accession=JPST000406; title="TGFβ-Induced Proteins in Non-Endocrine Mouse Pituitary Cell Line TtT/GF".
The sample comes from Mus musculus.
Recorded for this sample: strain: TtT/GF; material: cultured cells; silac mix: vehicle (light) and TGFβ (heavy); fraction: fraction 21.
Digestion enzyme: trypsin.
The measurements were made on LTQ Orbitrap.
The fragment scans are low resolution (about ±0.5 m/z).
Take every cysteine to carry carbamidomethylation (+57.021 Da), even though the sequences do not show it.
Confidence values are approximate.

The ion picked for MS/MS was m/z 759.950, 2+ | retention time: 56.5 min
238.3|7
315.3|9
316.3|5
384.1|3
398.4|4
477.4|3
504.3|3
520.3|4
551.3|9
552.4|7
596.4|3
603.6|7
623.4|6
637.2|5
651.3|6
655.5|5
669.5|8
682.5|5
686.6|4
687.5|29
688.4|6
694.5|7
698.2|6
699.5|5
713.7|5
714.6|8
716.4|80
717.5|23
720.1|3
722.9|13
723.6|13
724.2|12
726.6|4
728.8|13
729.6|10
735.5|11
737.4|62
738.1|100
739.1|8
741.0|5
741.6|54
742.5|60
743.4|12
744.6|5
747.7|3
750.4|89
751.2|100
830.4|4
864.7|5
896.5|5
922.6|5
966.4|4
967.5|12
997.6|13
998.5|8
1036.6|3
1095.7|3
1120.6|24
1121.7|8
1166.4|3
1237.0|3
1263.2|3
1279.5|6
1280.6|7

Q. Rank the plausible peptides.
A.
1. IQQLTALGAAQATVK(+6) (0.98)

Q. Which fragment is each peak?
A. y6+ at 623.4, b6+ at 655.5, p-H2O++ at 751.2, b9+ at 896.5, b10+ at 967.5, y11+ at 1036.6, b11+ at 1095.7

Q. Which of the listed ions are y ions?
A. y6 and y11.